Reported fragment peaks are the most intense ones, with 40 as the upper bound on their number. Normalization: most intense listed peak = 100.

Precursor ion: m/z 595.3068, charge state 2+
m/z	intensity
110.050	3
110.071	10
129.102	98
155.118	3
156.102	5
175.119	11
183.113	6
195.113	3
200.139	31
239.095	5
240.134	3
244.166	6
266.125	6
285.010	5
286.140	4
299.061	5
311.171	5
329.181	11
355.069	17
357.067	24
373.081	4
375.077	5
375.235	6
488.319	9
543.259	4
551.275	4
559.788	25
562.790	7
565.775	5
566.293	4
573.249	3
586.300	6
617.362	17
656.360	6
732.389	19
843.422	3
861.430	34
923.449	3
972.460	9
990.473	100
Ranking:
1. AKEEDELK(+72.02)R | fairly confident, 90%
Modifications: lactylation on K8
Molecular formula: C49H84N14O20
Theoretical neutral mass: 1188.5986 Da
Error: +0.3 ppm
Intensity explained: 56%
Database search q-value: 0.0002
Measured neutral mass: 1188.599 Da
Interpreted peaks:
175.119	y1 +R
375.235	y2 +K(+72.02)
488.319	y3 +L
617.362	y4 +E
732.389	y5 +D
861.430	y6 +E
990.473	y7 +E
559.788	y8^2+ +K
200.139	b2 +AK
329.181	b3 +E
573.249	b5 +ED
843.422	y6-H2O
972.460	y7-H2O
551.275	y8-NH3^2+
183.113	b2-NH3
311.171	b3-H2O
586.300	precursor-H2O^2+

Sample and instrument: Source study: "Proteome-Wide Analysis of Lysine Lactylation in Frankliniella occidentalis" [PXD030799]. The origin of the sample is Frankliniella sp. BIOUG14947-G11. Proteolysis: trypsin. Fragmentation: HCD; instrument: Q Exactive HF.